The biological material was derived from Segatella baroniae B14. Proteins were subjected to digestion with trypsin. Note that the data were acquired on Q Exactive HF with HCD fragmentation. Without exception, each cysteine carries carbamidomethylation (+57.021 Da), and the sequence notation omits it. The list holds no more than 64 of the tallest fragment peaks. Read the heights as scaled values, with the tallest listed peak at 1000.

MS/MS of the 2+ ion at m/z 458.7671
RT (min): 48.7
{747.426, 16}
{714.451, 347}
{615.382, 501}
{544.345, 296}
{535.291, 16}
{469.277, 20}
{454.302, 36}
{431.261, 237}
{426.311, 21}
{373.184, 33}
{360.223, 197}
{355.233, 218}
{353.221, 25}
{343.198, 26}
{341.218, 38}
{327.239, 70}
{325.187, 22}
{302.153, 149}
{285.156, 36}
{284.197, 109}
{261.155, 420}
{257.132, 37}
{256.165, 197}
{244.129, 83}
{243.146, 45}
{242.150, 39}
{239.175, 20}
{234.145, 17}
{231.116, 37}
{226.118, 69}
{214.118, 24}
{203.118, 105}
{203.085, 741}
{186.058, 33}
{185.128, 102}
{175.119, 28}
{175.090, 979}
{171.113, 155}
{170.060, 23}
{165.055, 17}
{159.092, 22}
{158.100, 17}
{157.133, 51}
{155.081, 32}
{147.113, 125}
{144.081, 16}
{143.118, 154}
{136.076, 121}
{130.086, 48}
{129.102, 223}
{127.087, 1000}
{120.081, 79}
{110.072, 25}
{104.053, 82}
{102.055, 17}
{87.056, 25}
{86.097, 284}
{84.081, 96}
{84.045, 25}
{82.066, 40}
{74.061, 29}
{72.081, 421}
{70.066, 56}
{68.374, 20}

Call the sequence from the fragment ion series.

A neutral mass of 915.520 Da follows from the precursor at m/z 458.7671 with charge 2+.

Beginning at water plus a proton (19.018), read the y ions from the C-terminus:
y1 147.113: +128.095 = K
y2 261.155: +114.042 = N
y3 360.223: +99.068 = V
y4 431.261: +71.038 = A
y5 544.345: +113.084 = L/I
y6 615.382: +71.037 = A
y7 714.451: +99.069 = V
Beyond the last y ion, up to the whole peptide (MH+): 202.08 = possibly A + M, or D + S, or T + T

With a proton (1.007) as the starting point, the b ladder from the N-terminus reads:
b2 203.085: +202.078 = possibly A + M, or D + S, or T + T
b3 302.153: +99.068 = V

That gives (202.078 Da)VALAVNK; these steps do not settle the rest. Each L may be isoleucine.

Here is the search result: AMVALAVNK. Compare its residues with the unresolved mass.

AM accounts for the 202.078 gap (calc. 202.078).
Whole peptide: calculated 915.521 Da, measured 915.520.

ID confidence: 0.99
Peak annotations: 72.081: Imm-V | 84.081: Imm-K-NH3 | 86.097: Imm-L/I | 87.056: Imm-N | 104.053: Imm-M | 129.102: y1-H2O | 130.086: y1-NH3 | 143.118: internal VA-CO | 147.113: y1 | 157.133: internal AL-CO | 171.113: internal VA | 175.090: a2 | 185.128: internal AL | 203.085: b2 | 214.118: internal VN | 231.116: internal MV | 243.146: y2-H2O | 244.129: y2-NH3 | 256.165: internal ALA | 261.155: y2 | 284.197: internal VAL | 285.156: internal AVN | 302.153: b3 | 343.198: y3-NH3 | 355.233: internal VALA | 360.223: y3 | 431.261: y4 | 544.345: y5 | 615.382: y6 | 714.451: y7